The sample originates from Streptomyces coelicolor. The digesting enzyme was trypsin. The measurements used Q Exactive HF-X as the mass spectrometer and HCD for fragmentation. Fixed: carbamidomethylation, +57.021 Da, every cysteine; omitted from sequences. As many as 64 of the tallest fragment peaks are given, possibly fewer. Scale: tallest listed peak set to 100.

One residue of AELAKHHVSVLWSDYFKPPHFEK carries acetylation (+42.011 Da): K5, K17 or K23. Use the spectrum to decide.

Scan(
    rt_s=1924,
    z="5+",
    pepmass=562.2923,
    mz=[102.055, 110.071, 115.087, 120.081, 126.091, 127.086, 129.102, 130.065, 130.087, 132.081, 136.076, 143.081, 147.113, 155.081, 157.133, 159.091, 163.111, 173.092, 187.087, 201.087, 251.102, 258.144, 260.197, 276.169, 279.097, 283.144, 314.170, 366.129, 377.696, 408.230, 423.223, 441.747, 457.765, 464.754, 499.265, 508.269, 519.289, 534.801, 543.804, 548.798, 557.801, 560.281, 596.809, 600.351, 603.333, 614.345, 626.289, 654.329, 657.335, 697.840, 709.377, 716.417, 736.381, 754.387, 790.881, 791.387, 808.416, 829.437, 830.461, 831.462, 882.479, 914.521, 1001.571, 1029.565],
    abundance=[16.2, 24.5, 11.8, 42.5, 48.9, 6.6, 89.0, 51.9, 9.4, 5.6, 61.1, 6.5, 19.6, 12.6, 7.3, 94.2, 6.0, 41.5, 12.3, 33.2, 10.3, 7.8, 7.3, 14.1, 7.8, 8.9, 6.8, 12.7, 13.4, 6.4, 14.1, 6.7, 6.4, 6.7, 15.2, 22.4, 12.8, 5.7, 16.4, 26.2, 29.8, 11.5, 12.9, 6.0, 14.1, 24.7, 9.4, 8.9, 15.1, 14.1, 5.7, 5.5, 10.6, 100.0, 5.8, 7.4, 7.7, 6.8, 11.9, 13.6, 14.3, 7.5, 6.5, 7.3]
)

Fits K5, not K17: b9++ at 508.269, b10++ at 557.801 and b11++ at 614.345. With the modification on K5 there is a fit to b10++ at 557.801, b11++ at 614.345 and y6 at 754.387; with it on K23 there is not. The answer is K5, corresponding to AELAK(ac)HHVSVLWSDYFKPPHFEK.

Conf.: 0.99
Peak annotations: 102.055 imm(E), 110.071 imm(H), 120.081 imm(F), 126.091 imm(K(ac)-NH3), 129.102 y1-H2O, 130.087 y1-NH3, 136.076 imm(Y), 147.113 y1, 159.091 imm(W), 173.092 a2, 201.087 b2, 251.102 int DY-CO, 258.144 y2-H2O, 276.169 int FK, 279.097 int DY, 314.170 b3, 366.129 int SDY, 377.696 y6++, 423.223 y3, 441.747 y7++, 464.754 b8++, 499.265 b9-H2O++, 508.269 b9++, 548.798 b10-H2O++, 557.801 b10++, 560.281 y4, 596.809 y9++, 614.345 b11++, 654.329 y10++, 657.335 y5, 697.840 y11++, 736.381 y6-H2O, 754.387 y6, 790.881 y12++, 791.387 y12++ iso1, 808.416 b14++, 829.437 b7, 882.479 y7